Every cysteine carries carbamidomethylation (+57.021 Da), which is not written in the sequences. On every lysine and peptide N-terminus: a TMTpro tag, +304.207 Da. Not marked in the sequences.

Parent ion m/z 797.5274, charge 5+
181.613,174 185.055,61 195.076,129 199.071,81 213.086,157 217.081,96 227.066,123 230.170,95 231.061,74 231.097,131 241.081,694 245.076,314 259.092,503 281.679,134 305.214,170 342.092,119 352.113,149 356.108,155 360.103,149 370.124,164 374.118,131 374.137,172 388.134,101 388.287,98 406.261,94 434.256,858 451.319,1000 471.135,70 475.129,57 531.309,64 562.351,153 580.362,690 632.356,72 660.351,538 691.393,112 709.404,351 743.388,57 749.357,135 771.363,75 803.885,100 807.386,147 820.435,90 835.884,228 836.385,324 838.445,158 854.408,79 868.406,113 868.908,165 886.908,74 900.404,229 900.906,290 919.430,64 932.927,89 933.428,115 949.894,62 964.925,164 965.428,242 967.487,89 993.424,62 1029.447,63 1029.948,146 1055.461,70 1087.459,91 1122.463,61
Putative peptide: EPEM[Oxidation]PGPREES[Phospho]EEEEDEDDEEEEEEEK [0.99]
Modified residues: oxidation on M4 and phosphorylation on S11
Molecular formula: C145[13C]14H242N33[15N]4O77PS
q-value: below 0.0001
Neutral mass: 3982.601 Da
Order taken from the database: P5-E22
Ion assignments:
451.319	y1
580.362	y2
709.404	y3
838.445	y4
967.487	y5
434.256	b1
531.309	b2
660.351	b3
807.386	b4
562.351	y2-H2O
281.679	y2-H2O²⁺
691.393	y3-H2O
820.435	y4-H2O
743.388	b4-CH4SO
771.363	b11-H3PO4²⁺
835.884	b12-H3PO4²⁺
900.404	b13-H3PO4²⁺
964.925	b14-H3PO4²⁺
1029.447	b15-H3PO4²⁺
406.261	a1
632.356	a3
217.081	internal ED-CO
227.066	internal ED-H2O
231.061	internal DD
231.097	internal EE-CO
241.081	internal EE-H2O
245.076	internal ED
259.092	internal EE
342.092	internal DED-H2O
356.108	internal EED-H2O
360.103	internal DED
370.124	internal EEE-H2O
374.118	internal EED
374.137	internal PEM[Oxidation]
388.134	internal EEE
475.129	internal DEDD
305.214	intact tag
836.385	b12-H3PO4²⁺ isotope
900.906	b13-H3PO4²⁺ isotope
965.428	b14-H3PO4²⁺ isotope
1029.948	b15-H3PO4²⁺ isotope

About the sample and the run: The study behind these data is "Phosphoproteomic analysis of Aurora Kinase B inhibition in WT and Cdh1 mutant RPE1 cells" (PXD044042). The origin of the sample is Homo sapiens. The study asks how inhibition of Aurora kinase B with barasertib changes protein phosphorylation in wild-type and Cdh1 mutant RPE1 cells. Conditions were multiplexed with TMT16 labelling, and phosphopeptides were enriched and analysed; both runs hold the pooled labelled mix. Sample details: strain: RPE1; material: cells; tmt mix: wild type and Cdh1 mutant, barasertib and untreated. For digestion, trypsin was used. Instrument: Orbitrap Eclipse (fragmentation by HCD).